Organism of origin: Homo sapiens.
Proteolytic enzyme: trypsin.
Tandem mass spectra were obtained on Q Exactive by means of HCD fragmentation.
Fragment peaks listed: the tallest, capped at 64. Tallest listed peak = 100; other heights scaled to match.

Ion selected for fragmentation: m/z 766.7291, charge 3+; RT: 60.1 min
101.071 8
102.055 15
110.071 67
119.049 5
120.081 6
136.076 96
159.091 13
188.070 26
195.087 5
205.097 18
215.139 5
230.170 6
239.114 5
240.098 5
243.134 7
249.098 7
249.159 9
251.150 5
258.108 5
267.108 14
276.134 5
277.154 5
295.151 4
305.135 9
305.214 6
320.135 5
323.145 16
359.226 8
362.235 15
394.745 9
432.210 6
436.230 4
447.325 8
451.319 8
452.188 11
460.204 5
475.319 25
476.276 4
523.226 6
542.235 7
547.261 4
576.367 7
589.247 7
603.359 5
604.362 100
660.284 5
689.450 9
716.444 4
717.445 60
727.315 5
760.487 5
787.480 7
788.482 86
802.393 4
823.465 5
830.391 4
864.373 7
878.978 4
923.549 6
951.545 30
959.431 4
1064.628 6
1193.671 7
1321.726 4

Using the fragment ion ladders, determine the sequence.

The precursor is at m/z 766.7291, its charge is 3+, and its neutral mass is 2297.165 Da.

Here is the y series, read from the C-terminus and starting from water plus a proton (19.018):
y1 205.097: +186.079 = W
y2 276.134: +71.037 = A
y4 542.235: +266.101 = a mass that would fit E + H
y6 727.315: +185.080 = a mass that would fit A + N, or G + Q
y7 864.373: +137.058 = H
Mass difference, last y ion to MH+: 1433.80 = a gap, left open

b series (read from the N-terminus; start 1.007, a proton):
b1 362.235: +361.228 = G with the terminal +304.21
b2 475.319: +113.084 = L/I
b3 604.362: +129.043 = E
b4 717.445: +113.083 = L/I
b5 788.482: +71.037 = A
b6 951.545: +163.063 = Y
b7 1064.628: +113.083 = L/I
b8 1193.671: +129.043 = E
b9 1321.726: +128.055 = Q

Between the cleavages of b 1321.726 and y 864.373, by the precursor mass: 113.08 = L/I

The steps fix (+304.21)-GLELAYLEQLH[gap 185.080][gap 266.101]AW, where a mass stands for residues that they leave open. I and L are not distinguished.

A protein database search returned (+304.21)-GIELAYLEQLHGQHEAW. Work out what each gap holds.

GQ accounts for the 185.080 gap (calc. 185.080).
HE accounts for the 266.101 gap (calc. 266.102).
Peptide mass: 2297.177 Da (calculated).

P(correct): 0.99
Peaks accounted for: {"604.362": "b(3)", "136.076": "imm Y", "788.482": "b(5)", "110.071": "imm H", "717.445": "b(4)", "951.545": "b(6)", "475.319": "b(2)", "205.097": "y(1)", "323.145": "int HGQ", "102.055": "imm E", "362.235": "b(1)", "267.108": "int HE", "159.091": "imm W", "452.188": "int GQHE", "689.450": "a(4)", "249.159": "int YL-CO", "101.071": "imm Q", "447.325": "a(2)", "249.098": "int HE-H2O", "576.367": "a(3)", "542.235": "y(4)", "864.373": "y(7)", "243.134": "int IE", "1193.671": "b(8)", "1064.628": "b(7)", "923.549": "a(6)", "305.214": "intact tag", "276.134": "y(2)", "760.487": "a(5)", "215.139": "int IE-CO", "460.204": "int HGQH", "195.087": "int HG", "239.114": "int HE-CO", "727.315": "y(6)", "240.098": "int EQ-H2O", "258.108": "int EQ", "277.154": "int YL", "251.150": "int LH", "436.230": "int QLHG", "878.978": "b(13)^2+", "1321.726": "b(9)"}